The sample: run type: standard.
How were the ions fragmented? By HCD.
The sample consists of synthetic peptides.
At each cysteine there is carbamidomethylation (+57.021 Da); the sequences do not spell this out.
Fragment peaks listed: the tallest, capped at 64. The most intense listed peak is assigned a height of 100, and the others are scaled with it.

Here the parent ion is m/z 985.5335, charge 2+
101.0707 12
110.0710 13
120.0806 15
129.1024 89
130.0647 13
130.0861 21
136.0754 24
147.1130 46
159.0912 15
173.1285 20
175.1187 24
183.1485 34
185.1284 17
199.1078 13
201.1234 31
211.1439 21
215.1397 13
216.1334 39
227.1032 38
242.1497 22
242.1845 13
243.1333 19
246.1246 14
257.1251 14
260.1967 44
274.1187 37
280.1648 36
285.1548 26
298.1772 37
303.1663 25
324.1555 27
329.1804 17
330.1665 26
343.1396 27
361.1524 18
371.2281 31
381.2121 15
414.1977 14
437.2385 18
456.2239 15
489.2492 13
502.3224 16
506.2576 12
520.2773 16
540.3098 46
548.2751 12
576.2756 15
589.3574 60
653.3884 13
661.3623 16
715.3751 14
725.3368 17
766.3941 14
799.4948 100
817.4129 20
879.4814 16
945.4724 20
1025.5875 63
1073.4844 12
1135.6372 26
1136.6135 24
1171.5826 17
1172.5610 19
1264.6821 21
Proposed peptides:
#1 SKSWSLQQPEPISLELK: 99%
Calculated monoisotopic mass: 1969.0520 Da | Intensity explained: 78% | Order not fixed by the main ion series: S1-K2, L6-Q7, P9-E10, P11-I12, L14-E15
Fragment annotation:
* 799.49 = y7
* 129.10 = y1-H2O
* 1025.59 = y9
* 589.36 = y5
* 147.11 = y1
* 260.20 = y2
* 216.13 = b2
* 227.10 = PE internal
* 298.18 = PIS internal
* 274.12 = SW internal
* 280.16 = PIS-H2O internal
* 183.15 = PI-CO internal
* 201.12 = SL internal
* 371.23 = y3-H2O
* 343.14 = SWS-H2O internal
* 324.16 = PEP internal
* 1135.64 = y10-H2O
* 330.17 = SLE internal
* 285.15 = b3-H2O
* 303.17 = b3
* 1136.61 = y10-NH3
* 242.15 = LQ internal
* 211.14 = PI internal
* 130.09 = y1-NH3
* 1264.68 = y11-NH3
* 945.47 = b8
* 173.13 = SL-CO internal
* 817.41 = b7
* 243.13 = LE internal
* 437.24 = PEPI internal
* 361.15 = SWS internal
* 329.18 = SLQ internal
* 1171.58 = b10
* 502.32 = y4
* 159.09 = imm W
* 576.28 = b5
* 257.13 = QQ internal
* 246.12 = SW-CO internal
* 653.39 = PISLEL internal
* 215.14 = LE-CO internal
* 489.25 = b4
* 199.11 = b2-NH3
* 242.18 = y2-H2O
* 101.07 = imm Q